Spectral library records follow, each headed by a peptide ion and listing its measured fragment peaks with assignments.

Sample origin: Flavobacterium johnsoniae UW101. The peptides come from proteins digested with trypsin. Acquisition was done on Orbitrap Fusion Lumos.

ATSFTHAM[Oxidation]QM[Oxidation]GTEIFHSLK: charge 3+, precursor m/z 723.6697
[161.09]=13
[173.09]=81 [b2]
[207.11]=26 [internal-SF-CO]
[209.10]=23 [internal-HA]
[221.10]=14 [internal-TH-H2O]
[223.15]=19
[224.10]=25
[225.10]=36 [internal-HS]
[235.11]=13 [internal-SF]
[239.11]=27 [internal-TH]
[242.11]=57 [b3-H2O]
[257.14]=15 [internal-FH-CO]
[260.20]=29 [y2]
[285.13]=26 [internal-FH]
[310.15]=20 [internal-THA]
[318.14]=15
[338.18]=14 [internal-HSL]
[347.23]=100 [y3]
[354.15]=21 [internal-FHS-H2O]
[372.16]=27 [internal-FHS]
[445.22]=14
[466.27]=35 [y4-H2O]
[467.24]=15
[473.21]=32 [internal-SFTH]
[484.29]=100 [y4]
[485.25]=18 [internal-IFHS]
[544.25]=46
[617.30]=13 [a6]
[627.29]=28 [b6-H2O]
[631.35]=98 [y5]
[645.30]=31 [b6]
[685.33]=18
[691.28]=27
[716.33]=35 [b7]
[744.44]=82 [y6]
[755.35]=17
[767.89]=18
[799.38]=33
[819.34]=29
[849.91]=13
[855.47]=20 [y7-H2O]
[863.37]=29 [b8]
[873.48]=60 [y7]
[902.38]=16
[934.96]=16
[957.96]=15
[958.45]=28
[966.96]=22 [y17-CH4SO^2]
[967.46]=40 [y17-CH4SO^2 iso1]
[974.53]=33 [y8]
[991.43]=24 [b9]
[998.96]=14 [y17^2]
[1013.53]=20 [y9-H2O]
[1031.55]=89 [y9]
[1050.49]=14
[1114.58]=26 [y10-CH4SO]
[1195.59]=14
[1225.61]=19
[1325.68]=24
[1334.71]=24
[1389.66]=22
[1396.71]=16
[1453.68]=16 [y12]
[1460.71]=15 [y13-CH4SO]
Estimated probability: 0.99

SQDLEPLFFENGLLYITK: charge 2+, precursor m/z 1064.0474
[181.06]=10
[183.15]=20 [internal-PL-CO]
[199.07]=10 [b2-NH3]
[201.12]=19 [internal-DL-CO]
[211.14]=27 [internal-PL]
[216.10]=34 [b2]
[229.12]=10 [internal-DL]
[233.16]=4
[244.09]=9 [internal-QD]
[248.16]=14 [y2]
[277.15]=5 [internal-LY]
[285.15]=4 [internal-NGL]
[295.14]=5 [internal-FF]
[296.09]=5
[304.20]=6
[309.12]=5
[313.11]=6 [b3-H2O]
[314.10]=26 [b3-NH3]
[331.12]=100 [b3]
[357.17]=5 [internal-QDL]
[358.16]=8 [internal-DLE]
[358.21]=16 [internal-PLF]
[361.24]=12 [y3]
[390.24]=4 [internal-LLY]
[396.19]=4
[397.17]=5
[398.24]=4 [internal-NGLL]
[399.18]=6
[409.17]=4
[415.14]=5
[416.21]=9 [a4]
[424.19]=6 [internal-FFE]
[426.20]=7 [b4-H2O]
[442.16]=6
[444.21]=8 [b4]
[447.26]=4 [internal-GLLY]
[460.16]=7
[477.28]=7
[492.24]=4
[505.28]=7 [internal-PLFF]
[524.30]=16 [y4]
[561.26]=4
[573.25]=6 [b5]
[634.32]=13 [internal-PLFFE]
[637.39]=13 [y5]
[663.31]=4
[731.34]=6
[788.36]=12
[804.39]=4
[805.39]=6
[807.49]=10 [y7]
[873.44]=5
[890.47]=10 [y15-NH3^2]
[901.44]=11
[916.41]=4
[918.47]=9
[921.53]=11 [y8]
[1003.55]=4
[1031.55]=9
[1050.57]=6 [y9]
[1194.61]=6
[1197.64]=13 [y10]
[1344.71]=12 [y11]
[1554.84]=27 [y13]
Estimated probability: 0.99

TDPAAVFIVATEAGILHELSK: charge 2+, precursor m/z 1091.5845
[169.10]=32 [internal-PA]
[186.12]=8
[233.16]=7
[240.13]=100 [internal-PAA]
[242.15]=7 [internal-AAV]
[247.14]=7 [internal-VF]
[251.15]=10 [internal-LH]
[257.16]=7
[267.11]=15 [internal-HE]
[284.12]=14 [internal-DPA]
[311.21]=32
[314.13]=7 [b3]
[339.20]=61 [internal-PAAV]
[347.23]=7 [y3]
[355.16]=17 [internal-DPAA]
[360.23]=11 [internal-VFI]
[367.16]=8 [b4-H2O]
[380.19]=20 [internal-LHE]
[385.17]=16 [b4]
[431.26]=8 [internal-AVFI]
[438.20]=17 [b5-H2O]
[454.23]=17
[456.21]=73 [b5]
[458.27]=13
[476.27]=18 [y4]
[486.27]=43 [internal-PAAVF]
[493.27]=7 [internal-ILHE]
[537.26]=15 [b6-H2O]
[550.30]=10
[555.27]=58 [b6]
[567.31]=7
[580.31]=7
[599.35]=18 [internal-PAAVFI]
[601.30]=7
[613.33]=59 [y5]
[621.33]=12
[684.33]=7 [b7-H2O]
[698.42]=8
[702.34]=36 [b7]
[722.38]=7
[726.41]=44 [y6]
[755.43]=9
[793.41]=14
[815.43]=16 [b8]
[851.42]=10
[892.48]=11
[896.52]=33 [y8]
[914.49]=7 [b9]
[922.46]=14
[967.55]=25 [y9]
[1021.52]=15
[1096.60]=11 [y10]
[1134.61]=13
[1152.63]=8
[1197.64]=41 [y11]
[1250.65]=8
[1268.68]=56 [y12]
[1281.67]=15
[1367.74]=59 [y13]
[1480.83]=35 [y14]
[1545.69]=6
[1609.88]=9 [y15-H2O]
[1627.89]=39 [y15]
[1726.96]=7 [y16]
Estimated probability: 0.99

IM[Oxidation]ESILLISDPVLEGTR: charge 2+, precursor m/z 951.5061
[171.08]=7
[173.13]=18
[175.12]=6 [y1]
[180.10]=18
[183.21]=5
[191.24]=4
[197.13]=9 [b2-CH4SO]
[201.12]=32
[203.07]=8
[224.14]=5
[226.54]=4
[233.79]=5
[235.11]=5
[261.12]=13 [b2]
[263.10]=10
[270.14]=27
[277.08]=13
[282.18]=6
[288.15]=15
[296.20]=5
[312.15]=7 [internal-DPV]
[326.17]=5 [b3-CH4SO]
[333.19]=10 [y3]
[339.17]=10
[342.20]=6 [internal-VLE]
[353.18]=42
[357.18]=9
[364.11]=6 [internal-M[Oxidation]ES]
[371.19]=29
[385.17]=5
[389.20]=6
[390.17]=10 [b3]
[418.85]=5
[424.25]=6
[425.24]=8 [internal-DPVL]
[436.18]=4
[442.26]=6
[452.25]=20
[459.19]=10 [b4-H2O]
[460.27]=9
[465.16]=15
[470.26]=12
[477.20]=8 [b4]
[557.29]=7
[567.32]=5
[572.27]=7 [b5-H2O]
[622.36]=10
[664.50]=5
[703.87]=6
[731.19]=6
[771.43]=100 [y7]
[886.46]=10 [y8]
[973.49]=17 [y9]
[1082.72]=5
[1086.57]=25 [y10]
[1090.34]=6
[1199.66]=13 [y11]
[1312.74]=12 [y12]
Estimated probability: 0.99

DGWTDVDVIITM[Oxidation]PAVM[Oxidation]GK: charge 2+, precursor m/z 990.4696
[159.09]=90 [imm(W)]
[161.34]=8
[169.10]=14 [internal-PA]
[178.21]=19
[183.94]=7
[187.09]=10
[188.78]=9
[190.09]=10
[197.13]=17
[204.13]=18 [y2]
[215.10]=12 [internal-DV]
[217.08]=10 [internal-TD]
[252.49]=10
[268.16]=14 [internal-PAV]
[287.17]=19 [y3-CH4SO]
[313.13]=11
[317.00]=12
[351.17]=38 [y3]
[357.97]=11
[359.13]=21 [b3]
[368.18]=10
[386.24]=14 [y4-CH4SO]
[403.16]=10 [internal-WTD]
[415.20]=17 [internal-M[Oxidation]PAV]
[417.18]=13 [internal-TM[Oxidation]PA]
[431.18]=12 [internal-TDVD]
[442.17]=23 [b4-H2O]
[450.23]=9 [y4]
[460.18]=20 [b4]
[491.88]=10
[530.24]=14
[554.33]=90 [y6-CH4SO]
[557.19]=13 [b5-H2O]
[575.21]=31 [b5]
[603.53]=11
[618.33]=100 [y6]
[637.37]=16
[656.26]=15 [b6-H2O]
[674.28]=15 [b6]
[701.36]=26 [y7-CH4SO]
[730.81]=10
[738.41]=18
[753.28]=12
[765.36]=13 [y7]
[772.28]=13
[789.30]=14 [b7]
[802.41]=29 [y15-H2O^2]
[851.49]=16
[860.36]=12
[866.41]=23 [y8]
[888.37]=20 [b8]
[915.49]=25 [y9-CH4SO]
[917.50]=10
[964.57]=12
[965.58]=13
[979.49]=14 [y9]
[1028.57]=15 [y10-CH4SO]
[1178.66]=17
[1242.67]=13 [y12-CH4SO]
[1836.00]=13
Estimated probability: 0.99